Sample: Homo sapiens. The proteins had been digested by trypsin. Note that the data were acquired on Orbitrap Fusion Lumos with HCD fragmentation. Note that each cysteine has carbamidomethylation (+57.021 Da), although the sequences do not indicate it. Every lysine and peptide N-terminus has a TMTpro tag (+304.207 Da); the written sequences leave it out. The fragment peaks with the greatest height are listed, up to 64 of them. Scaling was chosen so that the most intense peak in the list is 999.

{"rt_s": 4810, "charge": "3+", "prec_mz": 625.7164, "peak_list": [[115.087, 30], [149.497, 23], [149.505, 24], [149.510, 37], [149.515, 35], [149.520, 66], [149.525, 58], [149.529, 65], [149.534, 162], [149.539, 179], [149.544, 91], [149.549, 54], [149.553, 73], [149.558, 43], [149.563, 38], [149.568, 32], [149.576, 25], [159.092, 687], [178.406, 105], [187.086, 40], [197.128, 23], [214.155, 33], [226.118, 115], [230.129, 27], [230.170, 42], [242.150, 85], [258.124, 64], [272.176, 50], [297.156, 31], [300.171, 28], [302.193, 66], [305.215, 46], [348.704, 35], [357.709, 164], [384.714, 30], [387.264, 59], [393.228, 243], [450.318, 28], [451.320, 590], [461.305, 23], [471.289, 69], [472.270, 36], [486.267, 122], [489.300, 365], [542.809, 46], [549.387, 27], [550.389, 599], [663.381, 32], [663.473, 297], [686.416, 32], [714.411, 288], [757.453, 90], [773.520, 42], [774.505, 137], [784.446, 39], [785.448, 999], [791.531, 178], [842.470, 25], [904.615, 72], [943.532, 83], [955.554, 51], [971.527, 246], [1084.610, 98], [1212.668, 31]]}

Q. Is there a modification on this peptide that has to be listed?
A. No, nothing to report.

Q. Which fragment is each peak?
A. {"451.320": "y1+ +K", "550.389": "y2+ +V", "663.473": "y3+ +L", "791.531": "y4+ +Q", "904.615": "y5+ +L", "489.300": "b2+ +PS", "714.411": "b4+ +PQ", "785.448": "b5+ +A", "971.527": "b6+ +W", "1084.610": "b7+ +L", "1212.668": "b8+ +Q", "773.520": "y4-H2O+", "774.505": "y4-NH3+", "471.289": "b2-H2O+", "461.305": "a2+", "686.416": "a4+", "757.453": "a5+", "943.532": "a6+", "214.155": "int LQ-CO", "226.118": "int PQ", "230.129": "int AW-CO", "242.150": "int LQ", "258.124": "int AW", "272.176": "int WL-CO", "297.156": "int PQA", "300.171": "int WL", "159.092": "Imm-W", "305.215": "intact tag"}

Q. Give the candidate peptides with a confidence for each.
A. PSPQAWLQLVK [almost certain, 99%]

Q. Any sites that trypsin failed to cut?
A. No, none.

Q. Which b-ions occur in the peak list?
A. b2, b4, b5, b6, b7 and b8.